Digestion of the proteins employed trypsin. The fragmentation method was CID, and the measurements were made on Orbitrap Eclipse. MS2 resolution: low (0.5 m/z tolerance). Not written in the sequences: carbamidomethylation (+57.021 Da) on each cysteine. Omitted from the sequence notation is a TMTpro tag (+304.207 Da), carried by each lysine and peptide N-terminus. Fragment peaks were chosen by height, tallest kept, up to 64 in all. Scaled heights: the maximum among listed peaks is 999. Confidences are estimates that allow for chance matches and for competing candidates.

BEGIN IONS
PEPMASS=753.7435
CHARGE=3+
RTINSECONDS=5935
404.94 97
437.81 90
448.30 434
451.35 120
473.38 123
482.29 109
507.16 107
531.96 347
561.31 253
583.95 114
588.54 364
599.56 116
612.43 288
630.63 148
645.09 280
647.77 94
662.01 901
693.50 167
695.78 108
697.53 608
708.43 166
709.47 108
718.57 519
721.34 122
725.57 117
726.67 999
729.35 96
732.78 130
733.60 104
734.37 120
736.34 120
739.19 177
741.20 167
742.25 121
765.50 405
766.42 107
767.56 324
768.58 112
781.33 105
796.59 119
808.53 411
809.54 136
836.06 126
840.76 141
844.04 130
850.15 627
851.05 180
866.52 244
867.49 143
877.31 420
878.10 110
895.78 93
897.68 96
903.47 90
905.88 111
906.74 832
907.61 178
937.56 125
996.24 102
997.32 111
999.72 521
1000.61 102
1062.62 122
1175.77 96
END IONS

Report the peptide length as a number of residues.
18 residues in total.

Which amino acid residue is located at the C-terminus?
Arginine, symbol R.

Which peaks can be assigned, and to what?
[(448.30, "y3 +WSR"), (561.31, "y4 +I"), (708.43, "y5 +F"), (765.50, "y6 +G"), (866.52, "y7 +T"), (937.56, "y8 +A"), (599.56, "y10(2+) +LM(ox)"), (1062.62, "b8"), (1175.77, "b9 +L"), (588.54, "b9(2+)"), (662.01, "b10(2+) +M(ox)"), (697.53, "b11(2+) +A"), (850.15, "b14(2+) +TGF"), (906.74, "b15(2+) +I"), (999.72, "b16(2+) +W"), (767.56, "b13-H2O(2+)"), (897.68, "b15-H2O(2+)"), (766.42, "y6 M+1"), (867.49, "y7 M+1")]

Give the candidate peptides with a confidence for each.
{"LSTAQSAVLM(ox)ATGFIWSR": "99%"}

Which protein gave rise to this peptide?
Mitochondrial pyruvate carrier 2 (MPC2, O95563), residues 67 to 84.